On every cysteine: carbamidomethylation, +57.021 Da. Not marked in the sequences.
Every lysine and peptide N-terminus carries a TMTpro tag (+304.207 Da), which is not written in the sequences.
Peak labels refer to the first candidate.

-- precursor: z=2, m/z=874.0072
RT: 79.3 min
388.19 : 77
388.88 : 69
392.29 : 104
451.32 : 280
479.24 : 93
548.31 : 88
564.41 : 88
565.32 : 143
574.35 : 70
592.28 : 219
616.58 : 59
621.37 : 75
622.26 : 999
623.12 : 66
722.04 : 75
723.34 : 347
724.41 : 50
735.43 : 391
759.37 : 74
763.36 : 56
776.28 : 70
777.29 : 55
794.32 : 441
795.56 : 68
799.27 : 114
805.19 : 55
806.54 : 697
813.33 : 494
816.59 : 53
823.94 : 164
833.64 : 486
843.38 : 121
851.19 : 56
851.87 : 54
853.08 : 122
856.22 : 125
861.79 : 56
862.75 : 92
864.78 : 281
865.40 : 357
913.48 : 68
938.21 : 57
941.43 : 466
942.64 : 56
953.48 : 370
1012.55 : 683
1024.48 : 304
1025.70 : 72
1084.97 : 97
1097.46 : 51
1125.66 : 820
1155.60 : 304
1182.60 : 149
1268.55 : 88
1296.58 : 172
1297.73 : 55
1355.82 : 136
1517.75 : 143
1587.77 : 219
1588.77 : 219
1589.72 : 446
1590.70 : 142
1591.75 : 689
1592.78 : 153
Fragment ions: 565.32 y2, 622.26 y3, 735.43 y4, 806.54 y5, 953.48 y6, 1024.48 y7, 1155.60 y8, 1268.55 y9, 1355.82 y10, 392.29 b1, 479.24 b2, 592.28 b3, 723.34 b4, 794.32 b5, 941.43 b6, 1012.55 b7, 1125.66 b8, 1182.60 b9, 1296.58 b10, 548.31 y2-NH3, 574.35 b3-H2O, 776.28 b5-H2O, 564.41 a3, 913.48 a6, 451.32 y1 or a2, 865.40 precursor-H2O^2, 623.12 y3 iso1, 724.41 b4 iso1, 1297.73 b10 iso1
Top candidate: SSIMAFAIGNK
Est. probability: 0.99
Modifications: only the fixed ones
Formula: C66[13C]14H133N15[15N]4O21S
Calculated monoisotopic mass: 1745.9995 Da
Mass error: +0.2 ppm
From protein: Collagen alpha-3(VI) chain (COL6A3, P12111)
Position in protein: 575-585
Measured neutral mass: 1746.000 Da

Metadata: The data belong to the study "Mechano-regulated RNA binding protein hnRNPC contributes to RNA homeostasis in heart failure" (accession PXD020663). Species of origin: Homo sapiens. The study asks how extracellular matrix remodelling in heart failure changes the RNA-binding protein hnRNPC, its localisation to the sarcomeric Z-disk, and alternative splicing. The proteomics part uses hnRNPC immunoprecipitation and TMT-labelled quantitative proteomics. Enzyme used for proteolysis: trypsin. Run on Orbitrap Fusion Lumos, fragmented with CID. Fragment masses are of low resolution, good to about 0.5 m/z.